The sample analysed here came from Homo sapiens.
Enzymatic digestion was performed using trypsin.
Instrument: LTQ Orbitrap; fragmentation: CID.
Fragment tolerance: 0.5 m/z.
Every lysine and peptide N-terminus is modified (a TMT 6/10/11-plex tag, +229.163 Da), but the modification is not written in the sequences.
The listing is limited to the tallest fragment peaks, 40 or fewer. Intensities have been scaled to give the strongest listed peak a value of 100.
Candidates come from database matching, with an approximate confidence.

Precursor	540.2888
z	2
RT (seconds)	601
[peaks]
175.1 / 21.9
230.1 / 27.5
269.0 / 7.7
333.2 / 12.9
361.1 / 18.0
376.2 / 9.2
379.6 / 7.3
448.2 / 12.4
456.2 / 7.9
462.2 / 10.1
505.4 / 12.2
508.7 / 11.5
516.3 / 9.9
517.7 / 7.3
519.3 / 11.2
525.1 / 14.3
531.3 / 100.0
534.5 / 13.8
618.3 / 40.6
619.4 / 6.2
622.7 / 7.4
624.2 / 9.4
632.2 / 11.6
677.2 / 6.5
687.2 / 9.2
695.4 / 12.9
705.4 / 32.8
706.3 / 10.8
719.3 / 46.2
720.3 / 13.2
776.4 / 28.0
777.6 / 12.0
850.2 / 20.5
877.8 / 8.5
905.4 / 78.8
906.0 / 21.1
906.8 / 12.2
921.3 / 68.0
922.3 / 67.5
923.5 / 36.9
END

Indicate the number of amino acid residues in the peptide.
8 residues long.

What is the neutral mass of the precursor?
1078.563 Da, obtained as 2 × (m/z − 1.00728).

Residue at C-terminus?
Arginine, symbol R.

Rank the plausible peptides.
MSGLSAER
Reliability: 0.99
Close rivals: -

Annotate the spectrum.
531.3  precursor-H2O(2+)
905.4  b7
719.3  y7
618.3  b4
705.4  b5
776.4  b6
175.1  y1
361.1  b1
720.3  y7+i
333.2  a1
448.2  b2
632.2  y6
706.3  b5+i
462.2  y4
677.2  a5
619.4  b4+i

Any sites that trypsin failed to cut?
Missed cleavages: none.

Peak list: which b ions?
b1, b2, b4, b5, b6 and b7.